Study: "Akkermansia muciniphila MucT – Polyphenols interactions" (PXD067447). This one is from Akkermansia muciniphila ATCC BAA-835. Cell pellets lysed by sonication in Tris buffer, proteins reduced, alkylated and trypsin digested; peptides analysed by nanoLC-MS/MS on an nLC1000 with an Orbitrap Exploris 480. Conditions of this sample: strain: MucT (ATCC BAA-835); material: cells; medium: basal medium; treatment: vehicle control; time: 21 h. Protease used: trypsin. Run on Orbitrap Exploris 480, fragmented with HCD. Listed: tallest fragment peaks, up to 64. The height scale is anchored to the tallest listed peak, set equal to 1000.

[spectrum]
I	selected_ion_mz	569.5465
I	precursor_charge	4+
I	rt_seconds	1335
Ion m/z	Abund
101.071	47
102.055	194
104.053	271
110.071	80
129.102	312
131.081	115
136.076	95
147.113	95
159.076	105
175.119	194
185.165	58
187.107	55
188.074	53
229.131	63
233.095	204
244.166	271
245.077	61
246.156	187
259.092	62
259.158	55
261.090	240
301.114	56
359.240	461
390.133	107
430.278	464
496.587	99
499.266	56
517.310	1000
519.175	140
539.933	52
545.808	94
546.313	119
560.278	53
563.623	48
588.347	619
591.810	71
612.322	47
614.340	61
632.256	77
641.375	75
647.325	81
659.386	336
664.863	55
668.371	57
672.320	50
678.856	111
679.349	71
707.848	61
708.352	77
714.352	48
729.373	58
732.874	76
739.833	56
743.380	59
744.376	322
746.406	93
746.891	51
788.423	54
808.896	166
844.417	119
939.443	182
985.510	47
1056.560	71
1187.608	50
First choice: MEEELKSKVIGQDEAASAIAR [secure, 99%]
Modified residues: none
Molecular formula: C95H163N27O35S
Calculated monoisotopic mass: 2274.1526 Da
Precursor mass error: +1.9 ppm
Share of listed intensity explained: 66%
From protein: ATPase AAA-2 domain protein (Amuc_0059, B2ULB6)
Protein's organism: Akkermansia muciniphila
Order taken from the database: M1-E2, K6-D13
Assignments: 175.119 -> y1, 246.156 -> y2, 359.240 -> y3, 430.278 -> y4, 517.310 -> y5, 259.158 -> y5 2+, 588.347 -> y6, 659.386 -> y7, 788.423 -> y8, 261.090 -> b2, 390.133 -> b3, 519.175 -> b4, 632.256 -> b5, 744.376 -> b13 2+, 496.587 -> b13 3+, 808.896 -> b14 2+, 844.417 -> b15 2+, 229.131 -> y2-NH3, 641.375 -> y7-H2O, 233.095 -> a2, 131.081 -> int. AS-CO, 159.076 -> int. AS, 245.077 -> int. DE, 259.092 -> int. EE, 301.114 -> int. GQD, 101.071 -> imm Q, 102.055 -> imm E, 104.053 -> imm M